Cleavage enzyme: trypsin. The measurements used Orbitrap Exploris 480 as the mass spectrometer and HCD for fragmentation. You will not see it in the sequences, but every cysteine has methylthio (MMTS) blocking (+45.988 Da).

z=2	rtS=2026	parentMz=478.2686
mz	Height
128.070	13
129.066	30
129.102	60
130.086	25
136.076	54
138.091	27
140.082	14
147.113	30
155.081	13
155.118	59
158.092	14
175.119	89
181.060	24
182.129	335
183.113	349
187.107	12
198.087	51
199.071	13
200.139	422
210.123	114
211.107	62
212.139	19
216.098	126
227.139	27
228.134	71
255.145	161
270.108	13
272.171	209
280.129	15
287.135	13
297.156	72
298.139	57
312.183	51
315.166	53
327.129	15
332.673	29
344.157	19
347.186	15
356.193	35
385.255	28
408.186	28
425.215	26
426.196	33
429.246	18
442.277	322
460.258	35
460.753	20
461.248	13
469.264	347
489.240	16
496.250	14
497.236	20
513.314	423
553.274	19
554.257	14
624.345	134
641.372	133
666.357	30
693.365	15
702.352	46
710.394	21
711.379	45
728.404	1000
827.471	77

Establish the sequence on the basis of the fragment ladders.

At charge 2+, a precursor m/z of 478.2686 gives a neutral mass of 954.523 Da.

y series, read from the C-terminus, starting from water plus a proton (19.018):
y1 175.119: +156.101 = R
y2 272.171: +97.052 = P
y3 385.255: +113.084 = L/I
y4 442.277: +57.022 = G
y5 513.314: +71.037 = A
y6 641.372: +128.058 = Q
y7 728.404: +87.032 = S
y8 827.471: +99.067 = V
Delta mass, final y ion to intact peptide (MH+): 128.06 = Q

b series | from N-terminus | start H+ (1.007):
b2 228.134: +227.127 = a gap that could be A + R, or L/I + N, or Q + V
b3 315.166: +87.032 = S

We match the spectrum to QVSQAGLPR, calculated mass 954.525 Da. Note that the steps do not separate L from I.

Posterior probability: 99%
Peak assignments:
- 129.07: int(AG)
- 158.09: y1-NH3+
- 175.12: y1+
- 187.11: int(VS)
- 198.09: int(SQ-H2O)
- 200.14: a2+
- 210.12: b2-H2O+
- 211.11: b2-NH3+
- 216.10: int(SQ)
- 228.13: b2+
- 255.15: y2-NH3+
- 272.17: y2+
- 287.14: int(SQA)
- 297.16: b3-H2O+
- 298.14: b3-NH3+
- 315.17: b3+
- 344.16: int(SQAG)
- 356.19: y7-NH3++
- 385.26: y3+
- 425.22: b4-H2O+
- 426.20: b4-NH3+
- 442.28: y4+
- 469.26: prec-H2O++
- 496.25: b5-H2O+
- 497.24: b5-NH3+
- 513.31: y5+
- 553.27: b6-H2O+
- 554.26: b6-NH3+
- 624.35: y6-NH3+
- 641.37: y6+
- 666.36: b7-H2O+
- 710.39: y7-H2O+
- 711.38: y7-NH3+
- 728.40: y7+
- 827.47: y8+